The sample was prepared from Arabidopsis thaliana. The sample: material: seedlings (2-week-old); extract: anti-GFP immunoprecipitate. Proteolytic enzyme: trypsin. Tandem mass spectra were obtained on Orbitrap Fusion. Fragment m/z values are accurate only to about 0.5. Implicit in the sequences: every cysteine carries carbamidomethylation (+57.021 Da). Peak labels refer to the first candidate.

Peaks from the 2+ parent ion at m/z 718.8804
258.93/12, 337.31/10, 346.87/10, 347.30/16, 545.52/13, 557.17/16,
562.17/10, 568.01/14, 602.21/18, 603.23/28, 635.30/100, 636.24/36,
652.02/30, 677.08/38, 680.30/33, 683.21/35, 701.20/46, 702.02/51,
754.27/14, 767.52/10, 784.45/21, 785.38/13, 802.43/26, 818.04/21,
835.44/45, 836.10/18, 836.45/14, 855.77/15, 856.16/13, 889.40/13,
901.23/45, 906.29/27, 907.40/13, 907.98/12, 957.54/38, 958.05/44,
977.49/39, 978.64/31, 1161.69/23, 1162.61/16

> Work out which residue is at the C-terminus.
That is arginine (R).

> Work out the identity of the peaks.
b3 347.30; b6 602.21; y5 635.30; y5 13C 636.24; b8-H2O 784.45; b8 802.43; y7 835.44; y8-NH3 889.40; y9 977.49; y9 13C 978.64; y11 1161.69; y11 13C 1162.61

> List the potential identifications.
FQALAASIPEYAR [0.99]

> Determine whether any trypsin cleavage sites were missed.
It has none.

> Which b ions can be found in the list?
b3, b6 and b8.